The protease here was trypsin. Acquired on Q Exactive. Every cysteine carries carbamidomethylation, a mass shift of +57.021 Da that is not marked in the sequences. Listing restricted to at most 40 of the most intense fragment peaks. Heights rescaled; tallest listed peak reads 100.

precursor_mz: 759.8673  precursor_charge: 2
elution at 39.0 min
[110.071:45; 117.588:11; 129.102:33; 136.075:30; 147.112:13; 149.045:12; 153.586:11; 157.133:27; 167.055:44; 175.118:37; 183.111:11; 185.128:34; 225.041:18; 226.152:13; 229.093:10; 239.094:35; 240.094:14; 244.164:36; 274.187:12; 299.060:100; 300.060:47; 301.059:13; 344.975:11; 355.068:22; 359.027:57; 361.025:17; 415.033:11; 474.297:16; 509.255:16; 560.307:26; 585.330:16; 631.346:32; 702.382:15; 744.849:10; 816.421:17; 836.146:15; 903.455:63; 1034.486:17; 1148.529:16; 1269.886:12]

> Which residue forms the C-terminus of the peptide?
Arginine, symbol R.

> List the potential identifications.
IAADNMSNAASQAVR (99%)

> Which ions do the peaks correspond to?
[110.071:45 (unassigned); 117.588:11 (unassigned); 129.102:33 (unassigned); 136.075:30 (unassigned); 147.112:13 (unassigned); 149.045:12 (unassigned); 153.586:11 (unassigned); 157.133:27 (a2); 167.055:44 (unassigned); 175.118:37 (y1); 183.111:11 (unassigned); 185.128:34 (b2); 225.041:18 (unassigned); 226.152:13 (unassigned); 229.093:10 (unassigned); 239.094:35 (unassigned); 240.094:14 (unassigned); 244.164:36 (unassigned); 274.187:12 (y2); 299.060:100 (unassigned); 300.060:47 (unassigned); 301.059:13 (unassigned); 344.975:11 (unassigned); 355.068:22 (unassigned); 359.027:57 (unassigned); 361.025:17 (unassigned); 415.033:11 (unassigned); 474.297:16 (unassigned); 509.255:16 (unassigned); 560.307:26 (y5); 585.330:16 (unassigned); 631.346:32 (y6); 702.382:15 (y7); 744.849:10 (unassigned); 816.421:17 (y8); 836.146:15 (unassigned); 903.455:63 (y9); 1034.486:17 (y10); 1148.529:16 (y11); 1269.886:12 (unassigned)]

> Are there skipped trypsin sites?
None present.

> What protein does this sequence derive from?
Putative urease accessory protein UreD (NITMOv2_1263, A0A0K2G9P5), residues 3 to 17.